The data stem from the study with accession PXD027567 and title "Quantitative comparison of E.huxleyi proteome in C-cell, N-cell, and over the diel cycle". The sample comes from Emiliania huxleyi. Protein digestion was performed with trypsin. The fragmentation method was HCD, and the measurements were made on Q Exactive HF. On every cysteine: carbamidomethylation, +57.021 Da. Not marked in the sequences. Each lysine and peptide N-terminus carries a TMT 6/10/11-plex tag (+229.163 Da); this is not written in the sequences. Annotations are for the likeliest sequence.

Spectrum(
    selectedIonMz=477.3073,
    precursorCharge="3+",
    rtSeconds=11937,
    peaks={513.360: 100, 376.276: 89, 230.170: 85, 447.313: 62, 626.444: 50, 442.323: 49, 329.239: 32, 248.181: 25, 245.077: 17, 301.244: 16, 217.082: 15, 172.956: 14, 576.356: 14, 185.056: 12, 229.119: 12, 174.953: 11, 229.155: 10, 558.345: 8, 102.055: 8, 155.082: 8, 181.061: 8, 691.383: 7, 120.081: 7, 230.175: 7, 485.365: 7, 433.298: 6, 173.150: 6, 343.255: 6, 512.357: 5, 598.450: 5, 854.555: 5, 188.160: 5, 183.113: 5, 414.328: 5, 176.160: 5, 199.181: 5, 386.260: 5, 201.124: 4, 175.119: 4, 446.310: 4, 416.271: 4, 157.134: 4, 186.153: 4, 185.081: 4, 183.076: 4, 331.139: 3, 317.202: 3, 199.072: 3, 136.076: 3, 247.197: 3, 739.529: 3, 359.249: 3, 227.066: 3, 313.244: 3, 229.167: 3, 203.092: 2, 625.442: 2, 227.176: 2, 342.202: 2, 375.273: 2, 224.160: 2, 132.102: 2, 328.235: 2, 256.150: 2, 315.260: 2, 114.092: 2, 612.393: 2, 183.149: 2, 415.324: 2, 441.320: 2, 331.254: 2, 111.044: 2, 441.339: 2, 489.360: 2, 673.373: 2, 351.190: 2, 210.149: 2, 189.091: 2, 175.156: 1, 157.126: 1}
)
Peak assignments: y1 +K = 376.276 | y2 +A = 447.313 | y2 2+ = 224.160 | y3 +E = 576.356 | y4 +D = 691.383 | b1 +V = 329.239 | b2 +L = 442.323 | b3 +A = 513.360 | b4 +L = 626.444 | b5 +L = 739.529 | b6 +D = 854.555 | y1-NH3 = 359.249 | y3-H2O = 558.345 | y4-H2O = 673.373 | a1 = 301.244 | a2 = 414.328 | a3 = 485.365 | a4 = 598.450 | int. LL-CO = 199.181 | int. LD-CO = 201.124 | int. DE-CO = 217.082 | int. DE-H2O = 227.066 | int. LL = 227.176 | int. LD = 229.119 | int. DE = 245.077 | int. LLD = 342.202 | immonium E = 102.055 | intact tag = 230.170
Putative IDs: {"VLALLDEAK": "99%"}
Modifications: only the fixed ones
Theoretical neutral mass: 1428.8958 Da
Precursor error: +3.0 ppm
Share of listed intensity explained: 72%
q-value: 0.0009
Neutral mass: 1428.900 Da
Residues whose order the peaks leave open: none